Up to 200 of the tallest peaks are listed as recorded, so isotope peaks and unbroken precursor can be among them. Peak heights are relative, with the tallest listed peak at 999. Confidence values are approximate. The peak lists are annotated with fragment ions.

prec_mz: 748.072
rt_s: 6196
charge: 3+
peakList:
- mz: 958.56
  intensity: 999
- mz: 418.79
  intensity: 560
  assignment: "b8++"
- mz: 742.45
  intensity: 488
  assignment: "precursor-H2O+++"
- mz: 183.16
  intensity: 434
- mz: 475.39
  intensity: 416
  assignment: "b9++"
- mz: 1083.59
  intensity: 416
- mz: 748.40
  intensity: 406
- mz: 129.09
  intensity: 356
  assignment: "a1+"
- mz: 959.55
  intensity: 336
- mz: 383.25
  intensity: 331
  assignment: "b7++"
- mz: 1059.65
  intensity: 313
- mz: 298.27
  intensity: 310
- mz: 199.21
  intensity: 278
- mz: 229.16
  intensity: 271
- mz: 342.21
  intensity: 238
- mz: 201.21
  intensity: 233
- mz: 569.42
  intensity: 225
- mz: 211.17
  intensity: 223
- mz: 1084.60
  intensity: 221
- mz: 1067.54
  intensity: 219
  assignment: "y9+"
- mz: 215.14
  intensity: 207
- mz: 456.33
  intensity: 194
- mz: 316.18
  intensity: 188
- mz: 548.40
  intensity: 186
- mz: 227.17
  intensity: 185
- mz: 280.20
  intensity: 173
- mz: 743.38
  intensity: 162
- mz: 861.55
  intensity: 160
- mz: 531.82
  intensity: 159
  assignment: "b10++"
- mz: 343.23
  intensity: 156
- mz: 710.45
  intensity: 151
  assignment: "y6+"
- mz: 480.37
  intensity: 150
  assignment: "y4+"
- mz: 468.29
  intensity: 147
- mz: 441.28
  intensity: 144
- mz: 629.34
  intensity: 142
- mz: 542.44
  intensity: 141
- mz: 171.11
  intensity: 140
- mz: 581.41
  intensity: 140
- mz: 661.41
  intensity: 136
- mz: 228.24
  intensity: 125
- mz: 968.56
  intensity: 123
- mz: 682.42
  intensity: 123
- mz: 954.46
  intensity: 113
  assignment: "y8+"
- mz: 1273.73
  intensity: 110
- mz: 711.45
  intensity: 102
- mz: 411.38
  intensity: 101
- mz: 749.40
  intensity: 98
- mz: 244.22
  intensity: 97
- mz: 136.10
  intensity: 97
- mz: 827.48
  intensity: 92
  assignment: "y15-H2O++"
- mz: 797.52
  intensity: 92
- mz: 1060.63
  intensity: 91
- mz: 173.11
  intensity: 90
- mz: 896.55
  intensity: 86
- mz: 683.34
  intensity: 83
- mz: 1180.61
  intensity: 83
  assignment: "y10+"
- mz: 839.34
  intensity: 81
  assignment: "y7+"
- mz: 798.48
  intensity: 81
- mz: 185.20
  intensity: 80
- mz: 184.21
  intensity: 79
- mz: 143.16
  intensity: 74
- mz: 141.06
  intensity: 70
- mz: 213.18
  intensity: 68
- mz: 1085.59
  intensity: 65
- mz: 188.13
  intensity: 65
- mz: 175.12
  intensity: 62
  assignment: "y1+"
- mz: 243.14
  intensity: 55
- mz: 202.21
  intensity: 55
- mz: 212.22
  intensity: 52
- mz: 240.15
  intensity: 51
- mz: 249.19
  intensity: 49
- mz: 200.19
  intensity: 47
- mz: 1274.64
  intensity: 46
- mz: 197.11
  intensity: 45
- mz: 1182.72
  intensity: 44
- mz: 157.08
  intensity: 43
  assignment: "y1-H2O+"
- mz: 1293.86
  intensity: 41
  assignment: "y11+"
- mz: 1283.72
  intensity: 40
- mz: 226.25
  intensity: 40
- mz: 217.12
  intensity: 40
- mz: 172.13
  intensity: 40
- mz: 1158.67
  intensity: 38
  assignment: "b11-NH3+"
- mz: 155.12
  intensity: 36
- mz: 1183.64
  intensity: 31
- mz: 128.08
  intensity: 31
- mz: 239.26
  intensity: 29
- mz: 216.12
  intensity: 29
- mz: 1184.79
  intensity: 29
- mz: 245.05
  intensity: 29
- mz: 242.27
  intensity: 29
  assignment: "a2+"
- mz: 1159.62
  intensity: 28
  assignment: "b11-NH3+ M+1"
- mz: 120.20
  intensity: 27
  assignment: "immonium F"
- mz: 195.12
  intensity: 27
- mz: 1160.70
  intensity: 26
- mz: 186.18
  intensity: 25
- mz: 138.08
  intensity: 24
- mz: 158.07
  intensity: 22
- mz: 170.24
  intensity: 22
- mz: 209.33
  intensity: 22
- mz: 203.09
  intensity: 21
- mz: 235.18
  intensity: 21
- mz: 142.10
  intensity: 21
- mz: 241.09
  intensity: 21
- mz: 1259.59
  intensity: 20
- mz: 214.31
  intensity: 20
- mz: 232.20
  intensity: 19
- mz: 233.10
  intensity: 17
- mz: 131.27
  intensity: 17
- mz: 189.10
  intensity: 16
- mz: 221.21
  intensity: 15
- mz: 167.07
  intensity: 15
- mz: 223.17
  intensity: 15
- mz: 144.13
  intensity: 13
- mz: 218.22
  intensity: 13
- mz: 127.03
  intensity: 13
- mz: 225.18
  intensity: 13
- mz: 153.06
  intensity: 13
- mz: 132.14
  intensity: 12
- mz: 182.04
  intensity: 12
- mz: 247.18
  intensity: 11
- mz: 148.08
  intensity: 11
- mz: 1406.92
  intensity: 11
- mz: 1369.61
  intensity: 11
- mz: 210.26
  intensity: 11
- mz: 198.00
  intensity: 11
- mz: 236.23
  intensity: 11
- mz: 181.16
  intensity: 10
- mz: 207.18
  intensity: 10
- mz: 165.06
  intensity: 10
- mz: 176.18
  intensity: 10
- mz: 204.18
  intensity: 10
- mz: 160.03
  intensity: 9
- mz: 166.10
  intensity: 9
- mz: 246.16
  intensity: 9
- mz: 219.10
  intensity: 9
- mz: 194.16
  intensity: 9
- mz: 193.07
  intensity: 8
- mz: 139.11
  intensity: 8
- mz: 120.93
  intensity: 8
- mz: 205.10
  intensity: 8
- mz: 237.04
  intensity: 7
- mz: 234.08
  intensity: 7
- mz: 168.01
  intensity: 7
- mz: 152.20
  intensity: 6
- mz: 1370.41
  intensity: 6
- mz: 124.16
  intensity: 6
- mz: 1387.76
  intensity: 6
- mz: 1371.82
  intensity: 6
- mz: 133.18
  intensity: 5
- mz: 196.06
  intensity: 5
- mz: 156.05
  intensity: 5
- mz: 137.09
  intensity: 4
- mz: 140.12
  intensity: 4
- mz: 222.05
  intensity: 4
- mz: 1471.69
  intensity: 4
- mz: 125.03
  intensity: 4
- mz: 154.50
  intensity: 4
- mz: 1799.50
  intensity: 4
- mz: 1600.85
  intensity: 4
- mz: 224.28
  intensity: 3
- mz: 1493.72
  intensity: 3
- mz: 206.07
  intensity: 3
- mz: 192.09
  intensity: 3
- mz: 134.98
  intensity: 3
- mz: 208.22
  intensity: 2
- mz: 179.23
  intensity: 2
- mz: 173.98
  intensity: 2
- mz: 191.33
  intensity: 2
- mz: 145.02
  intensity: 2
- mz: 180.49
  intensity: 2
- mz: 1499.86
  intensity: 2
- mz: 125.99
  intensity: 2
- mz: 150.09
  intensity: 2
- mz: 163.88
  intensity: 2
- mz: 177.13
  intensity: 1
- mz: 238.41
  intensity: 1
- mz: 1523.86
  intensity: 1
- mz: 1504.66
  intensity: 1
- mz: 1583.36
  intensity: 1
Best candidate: RITAEHGALLILDEVMTGFR (99%)
PTMs: none | Chemical formula: C99H164N28O29S | Calculated monoisotopic mass: 2241.1940 Da | Share of listed intensity explained: 24% | Cleavages seen: 10 of 19 | Taxon: Mycolicibacterium smegmatis | Neutral mass: 2241.194 Da | Order not shown by the fragments: R1-G7, V15-M16, T17-F19

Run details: The sample was sourced from Mycolicibacterium smegmatis. Experimental condition: material: whole cells; medium: Middlebrook 7H9; time: mid-exponential phase (OD600 0.8); genotype: wild type. Protease used: trypsin. Data were collected on Orbitrap Fusion. Fragment masses are of low resolution, good to about 0.5 m/z.